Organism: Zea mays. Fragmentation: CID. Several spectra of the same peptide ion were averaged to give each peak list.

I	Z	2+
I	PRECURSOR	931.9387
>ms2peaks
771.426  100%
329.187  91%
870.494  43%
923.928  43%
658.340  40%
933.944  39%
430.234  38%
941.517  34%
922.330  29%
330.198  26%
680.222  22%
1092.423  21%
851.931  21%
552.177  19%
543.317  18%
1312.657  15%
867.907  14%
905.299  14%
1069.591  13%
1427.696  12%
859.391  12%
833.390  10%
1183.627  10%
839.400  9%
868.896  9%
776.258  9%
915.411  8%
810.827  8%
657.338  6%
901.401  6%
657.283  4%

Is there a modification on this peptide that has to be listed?
Yes, it bears carbamidomethylation on C3.

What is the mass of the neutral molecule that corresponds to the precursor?
1861.863 Da, found by subtracting 1.00728 from the m/z and multiplying the difference by 2.

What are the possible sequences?
* GAC(cam)FDENQAVLDLTPGR (prob. 0.99)

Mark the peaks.
y3 at 329.187 | y4 at 430.234 | y5 at 543.317 | y6 at 658.340 | b6 at 680.222 | y7 at 771.426 | b7-18 at 776.258 | y15-17(2+) at 859.391 | y15(2+) at 867.907 | y8 at 870.494 | b8-17 at 905.299 | b8 at 922.330 | y9 at 941.517 | y10 at 1069.591 | b10 at 1092.423 | y11 at 1183.627 | y12 at 1312.657 | y13 at 1427.696

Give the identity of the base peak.
m/z 771.426 represents y7, namely the last 7 residues (LDLTPGR), charge 1+.

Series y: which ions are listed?
y3, y4, y5, y6, y7, y8, y9, y10, y11, y12, y13 and y15.

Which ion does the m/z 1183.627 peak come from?
The peak at m/z 1183.627 is assigned to y11, which represents the last 11 residues (NQAVLDLTPGR), charge 1+.

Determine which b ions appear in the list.
b6, b8 and b10.